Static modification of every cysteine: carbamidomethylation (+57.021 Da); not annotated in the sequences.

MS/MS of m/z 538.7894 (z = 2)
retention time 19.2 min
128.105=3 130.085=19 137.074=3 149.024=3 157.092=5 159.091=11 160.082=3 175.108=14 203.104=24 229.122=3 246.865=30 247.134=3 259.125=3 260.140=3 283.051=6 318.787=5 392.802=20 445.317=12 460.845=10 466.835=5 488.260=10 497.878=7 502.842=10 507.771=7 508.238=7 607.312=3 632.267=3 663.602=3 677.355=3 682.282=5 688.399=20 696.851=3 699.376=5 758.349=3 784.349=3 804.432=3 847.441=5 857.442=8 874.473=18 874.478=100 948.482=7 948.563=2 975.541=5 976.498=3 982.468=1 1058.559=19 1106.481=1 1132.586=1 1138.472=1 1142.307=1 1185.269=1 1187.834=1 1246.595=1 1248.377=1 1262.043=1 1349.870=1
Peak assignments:
| m/z | ion |
|---|---|
| 445.317 | y4+ |
| 688.399 | y6+ +NE |
| 874.478 | y7+ +W |
| 975.541 | y8+ +T |
| 488.260 | y8++ |
| 203.104 | b2+ +TT |
| 632.267 | b5+ +WNE |
| 130.085 | y1-NH3+ |
| 857.442 | y7-NH3+ |
| 784.349 | b7-H2O+ |
| 175.108 | a2+ |
| 159.091 | immonium W |
Peptide: TTWNEGLKK
Confidence: 95%
Modifications: none | Molecular formula: C48H77N13O15 | Precursor mass error: -1.8 ppm | Share of listed intensity explained: 49% | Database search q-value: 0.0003 | Protein match: UDP-glucose 4,6-dehydratase (CEY00_Acc19226, A0A2R6QCQ9) | Taxon: Actinidia chinensis | Measured neutral mass: 1075.564 Da | Stretches of unproven order: N4-E5, G6-K9

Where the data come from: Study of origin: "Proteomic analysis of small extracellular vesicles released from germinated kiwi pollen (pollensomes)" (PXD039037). Species of origin: Actinidia chinensis. The sample: material: extracellular vesicles from pollen; treatment: germinated pollen; medium: germination medium (10% sucrose, boric acid, calcium nitrate). The proteins underwent trypsin digestion. The instrument used was TripleTOF 6600.